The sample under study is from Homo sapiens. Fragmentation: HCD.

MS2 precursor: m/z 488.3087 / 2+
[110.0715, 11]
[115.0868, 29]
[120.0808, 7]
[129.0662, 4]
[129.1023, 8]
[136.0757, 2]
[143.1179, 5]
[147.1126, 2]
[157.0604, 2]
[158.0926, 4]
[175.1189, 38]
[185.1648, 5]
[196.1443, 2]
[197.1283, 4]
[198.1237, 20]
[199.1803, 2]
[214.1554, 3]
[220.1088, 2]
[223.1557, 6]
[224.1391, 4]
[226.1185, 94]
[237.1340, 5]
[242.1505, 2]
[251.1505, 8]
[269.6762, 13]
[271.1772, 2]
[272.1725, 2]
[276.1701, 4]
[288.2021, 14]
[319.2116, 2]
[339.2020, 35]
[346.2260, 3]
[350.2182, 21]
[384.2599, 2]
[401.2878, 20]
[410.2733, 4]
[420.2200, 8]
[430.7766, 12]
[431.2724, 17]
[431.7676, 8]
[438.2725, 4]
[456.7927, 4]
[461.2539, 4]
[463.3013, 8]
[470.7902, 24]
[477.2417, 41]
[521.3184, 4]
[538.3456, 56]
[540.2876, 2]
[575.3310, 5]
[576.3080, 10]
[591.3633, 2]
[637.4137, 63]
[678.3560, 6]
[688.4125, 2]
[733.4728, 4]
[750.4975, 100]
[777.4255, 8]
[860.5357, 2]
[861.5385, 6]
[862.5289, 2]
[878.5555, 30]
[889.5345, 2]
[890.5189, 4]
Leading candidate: PQLVHILR
Certainty: almost certain
Could also be: -
Elemental formula: C45H78N14O10; Precursor error: +0.3 ppm; Matched intensity: 72%; Bond coverage: 7 of 7; From protein: AP-1 complex subunit gamma-like 2 (AP1G2, O75843); Residues: 218-225; Observed mass: 974.603 Da
Assigned peaks:
[110.0715, 11] H immonium
[115.0868, 29] unassigned
[120.0808, 7] unassigned
[129.0662, 4] unassigned
[129.1023, 8] unassigned
[136.0757, 2] unassigned
[143.1179, 5] unassigned
[147.1126, 2] unassigned
[157.0604, 2] unassigned
[158.0926, 4] y1-NH3
[175.1189, 38] y1
[185.1648, 5] unassigned
[196.1443, 2] unassigned
[197.1283, 4] unassigned
[198.1237, 20] a2
[199.1803, 2] unassigned
[214.1554, 3] internal-QL-CO
[220.1088, 2] unassigned
[223.1557, 6] internal-HI-CO
[224.1391, 4] unassigned
[226.1185, 94] b2
[237.1340, 5] internal-VH
[242.1505, 2] internal-QL
[251.1505, 8] internal-HI
[269.6762, 13] y4(2+)
[271.1772, 2] y2-NH3
[272.1725, 2] unassigned
[276.1701, 4] unassigned
[288.2021, 14] y2
[319.2116, 2] y5(2+)
[339.2020, 35] b3
[346.2260, 3] unassigned
[350.2182, 21] internal-LVH
[384.2599, 2] y3-NH3
[401.2878, 20] y3
[410.2733, 4] a4
[420.2200, 8] unassigned
[430.7766, 12] unassigned
[431.2724, 17] y7-NH3(2+)
[431.7676, 8] unassigned
[438.2725, 4] b4
[456.7927, 4] unassigned
[461.2539, 4] unassigned
[463.3013, 8] internal-LVHI
[470.7902, 24] unassigned
[477.2417, 41] unassigned
[521.3184, 4] y4-NH3
[538.3456, 56] y4
[540.2876, 2] unassigned
[575.3310, 5] b5
[576.3080, 10] unassigned
[591.3633, 2] unassigned
[637.4137, 63] y5
[678.3560, 6] unassigned
[688.4125, 2] b6
[733.4728, 4] y6-NH3
[750.4975, 100] y6
[777.4255, 8] unassigned
[860.5357, 2] unassigned
[861.5385, 6] unassigned
[862.5289, 2] unassigned
[878.5555, 30] y7
[889.5345, 2] unassigned
[890.5189, 4] unassigned